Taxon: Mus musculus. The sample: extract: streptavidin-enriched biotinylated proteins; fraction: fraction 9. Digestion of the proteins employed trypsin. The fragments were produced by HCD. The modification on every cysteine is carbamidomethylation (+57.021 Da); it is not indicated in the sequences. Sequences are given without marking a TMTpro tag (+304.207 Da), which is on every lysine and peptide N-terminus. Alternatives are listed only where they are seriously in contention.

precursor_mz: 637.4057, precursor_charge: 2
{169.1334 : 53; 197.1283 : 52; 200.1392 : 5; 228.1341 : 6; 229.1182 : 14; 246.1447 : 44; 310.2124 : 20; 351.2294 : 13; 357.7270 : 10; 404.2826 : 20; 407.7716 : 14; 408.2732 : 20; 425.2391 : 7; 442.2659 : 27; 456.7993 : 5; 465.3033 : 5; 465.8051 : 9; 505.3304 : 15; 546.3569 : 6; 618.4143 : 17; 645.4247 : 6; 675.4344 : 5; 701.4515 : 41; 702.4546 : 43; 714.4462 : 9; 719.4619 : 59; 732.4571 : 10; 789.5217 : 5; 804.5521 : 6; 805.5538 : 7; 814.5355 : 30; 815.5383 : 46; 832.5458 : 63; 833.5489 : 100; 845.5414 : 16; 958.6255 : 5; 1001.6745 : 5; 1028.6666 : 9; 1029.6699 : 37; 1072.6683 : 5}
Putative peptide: VTLTLPVLN
Match probability: 99%
Not ruled out: nothing close
Taxon: Mus musculus | Neutral mass: 1272.797 Da | Residues whose order the peaks leave open: P6-V7, L8-N9
Peak annotations:
| m/z | ion |
|---|---|
| 228.1341 | y2-H2O |
| 229.1182 | y2-NH3 |
| 246.1447 | y2 |
| 310.2124 | int(LPV) |
| 404.2826 | b1 |
| 425.2391 | y4-NH3 |
| 442.2659 | y4 |
| 505.3304 | b2 |
| 618.4143 | b3 |
| 701.4515 | b4-H2O |
| 719.4619 | b4 |
| 804.5521 | a5 |
| 814.5355 | b5-H2O |
| 832.5458 | b5 |
| 1028.6666 | b7 |